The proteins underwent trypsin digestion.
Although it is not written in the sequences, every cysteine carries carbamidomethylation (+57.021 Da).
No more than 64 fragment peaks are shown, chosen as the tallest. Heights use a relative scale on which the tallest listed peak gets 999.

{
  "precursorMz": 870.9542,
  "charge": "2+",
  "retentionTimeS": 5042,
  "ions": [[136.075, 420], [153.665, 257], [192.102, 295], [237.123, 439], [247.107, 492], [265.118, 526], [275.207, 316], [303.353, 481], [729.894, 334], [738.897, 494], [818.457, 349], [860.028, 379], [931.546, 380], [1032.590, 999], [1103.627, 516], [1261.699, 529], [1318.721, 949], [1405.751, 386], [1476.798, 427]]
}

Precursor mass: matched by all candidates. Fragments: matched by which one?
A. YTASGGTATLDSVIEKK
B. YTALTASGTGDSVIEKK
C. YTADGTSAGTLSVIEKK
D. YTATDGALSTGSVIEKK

Answer: A

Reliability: very strong
Assigned peaks: imm. Y at 136.08 | a2 at 237.12 | b2-18 at 247.11 | b2 at 265.12 | y2 at 275.21 | y15-18^2 at 729.89 | y15^2 at 738.90 | y7 at 818.46 | y8 at 931.55 | y9 at 1032.59 | y10 at 1103.63 | y12 at 1261.70 | y13 at 1318.72 | y14 at 1405.75 | y15 at 1476.80